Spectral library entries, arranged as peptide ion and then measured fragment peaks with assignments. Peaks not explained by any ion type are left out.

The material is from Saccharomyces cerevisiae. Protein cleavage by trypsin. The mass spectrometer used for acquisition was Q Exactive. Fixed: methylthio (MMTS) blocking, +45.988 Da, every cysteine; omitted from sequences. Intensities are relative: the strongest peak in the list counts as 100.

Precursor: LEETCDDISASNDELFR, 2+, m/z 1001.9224
- 175.118:12 y1
- 213.086:8 internal ET-18
- 215.139:25 a2
- 231.097:3 internal ET
- 243.133:44 b2
- 259.092:2 internal EE
- 322.186:7 y2
- 342.129:8 internal EET-18
- 360.140:7 internal EET
- 372.177:14 b3
- 380.058:9 internal CDD
- 435.271:9 y3
- 455.211:2 b4-18
- 473.223:8 b4
- 481.105:7 internal TCDD
- 564.314:19 y4
- 737.246:2 b6
- 793.382:7 y6
- 834.253:3 b7-18
- 852.276:4 b7
- 880.412:33 y7
- 951.450:30 y8
- 1020.471:2 y9-18
- 1038.482:100 y9
- 1151.563:29 y10
- 1266.598:21 y11
- 1381.617:22 y12
- 1530.612:19 y13
- 1631.662:13 y14
Confidence: 99%

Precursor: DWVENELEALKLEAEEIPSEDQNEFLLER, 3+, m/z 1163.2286
- 243.132:3 internal EL
- 274.118:10 a2
- 302.112:17 b2
- 304.160:4 y2
- 330.128:2 internal EAE
- 401.178:6 b3
- 417.244:9 y3
- 459.171:2 internal EAEE
- 530.327:2 y4
- 677.399:8 y5
- 738.846:16 y12^2+
- 773.305:6 b6
- 1015.440:3 b8
- 1048.538:7 y8
- 1086.467:4 b9
- 1199.549:6 b10
- 1292.606:7 y10
- 1379.643:11 y11
- 1440.735:5 b12
- 1458.666:3 y12-18
- 1459.650:6 y12-17
- 1476.692:100 y12
- 1569.784:2 b13
- 1589.786:6 y13
- 2011.970:3 b17
- 2012.983:4 b17 M+1
Confidence: 99%

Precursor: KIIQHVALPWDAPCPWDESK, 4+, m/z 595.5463
- 234.145:10 y2
- 363.185:11 y3
- 381.175:16 y6^2+
- 395.750:16 b7^2+
- 399.165:89 internal PWD
- 452.291:17 b8^2+
- 478.214:7 y4
- 500.817:7 b9^2+
- 528.208:15 internal PWDE
- 620.384:11 b5
- 651.369:16 b11^2+
- 664.292:18 y5
- 761.344:100 y6
- 790.492:18 b7
- 903.575:56 b8
- 910.346:24 y7
- 1007.393:39 y8
Confidence: 99%

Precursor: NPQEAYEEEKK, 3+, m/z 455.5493
- 102.055:35 immonium E
- 129.102:97 y1-18
- 130.086:20 y1-17
- 136.075:100 immonium Y
- 147.112:40 y1
- 195.074:13 b2-17
- 258.144:14 y4-18^2+
- 275.206:22 y2
- 355.159:10 internal PQE
- 413.200:11 y6^2+
- 426.195:17 internal PQEA
- 504.235:14 y8-18^2+
- 515.279:16 y4-18
- 533.290:25 y4
- 568.756:16 y9-17^2+
- 662.333:28 y5
- 825.391:10 y6
Confidence: 99%